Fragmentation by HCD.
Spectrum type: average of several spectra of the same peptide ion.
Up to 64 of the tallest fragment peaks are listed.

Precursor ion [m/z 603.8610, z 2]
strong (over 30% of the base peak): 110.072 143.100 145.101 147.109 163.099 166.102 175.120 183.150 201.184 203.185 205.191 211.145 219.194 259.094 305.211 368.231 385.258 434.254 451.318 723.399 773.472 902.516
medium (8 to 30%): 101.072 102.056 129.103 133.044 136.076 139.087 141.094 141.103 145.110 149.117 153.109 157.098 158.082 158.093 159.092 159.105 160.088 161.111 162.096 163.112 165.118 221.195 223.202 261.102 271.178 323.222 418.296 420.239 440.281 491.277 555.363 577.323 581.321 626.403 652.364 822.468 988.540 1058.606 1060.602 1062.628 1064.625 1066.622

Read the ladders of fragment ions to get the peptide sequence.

Since the precursor at m/z 603.8610 has charge 2+, its neutral mass is 1205.707 Da.

Starting from water plus a proton (19.018), the y series reads from the C-terminus:
y1 175.120: +156.102 = R
y3 385.258: +210.138 = a mass that would fit L/I + P
y5 555.363: +170.105 = a mass that would fit A + V, or G + L/I
y6 626.403: +71.040 = A
y7 773.472: +147.069 = F
From the last y ion to the whole peptide (MH+): 433.24 = E with the terminal +304.21

From a start of one proton (1.007), the b ions read from the N-terminal end:
b1 434.254: +433.247 = E with the terminal +304.21
b2 581.321: +147.067 = F
b3 652.364: +71.043 = A
b4 723.399: +71.035 = A
b5 822.468: +99.069 = V
End of the b ladder to MH+ - H2O: 366.24 = a gap of unknown composition

Result: [iTRAQ8plex]-EFAAV<gap 210.138>R, incomplete where a mass is shown.

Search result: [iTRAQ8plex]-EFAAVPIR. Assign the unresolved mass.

The gap of 210.138 is PI, calculated 210.137.
Peptide mass: 1205.708 Da (calculated).

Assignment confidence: 0.99
Annotation: 175.120 y1; 385.258 y3; 555.363 y5; 626.403 y6; 773.472 y7; 434.254 b1; 581.321 b2; 652.364 b3; 723.399 b4; 822.468 b5; 158.093 y1-NH3; 271.178 y2-NH3; 368.231 y3-NH3; 102.056 imm E; 305.211 whole tag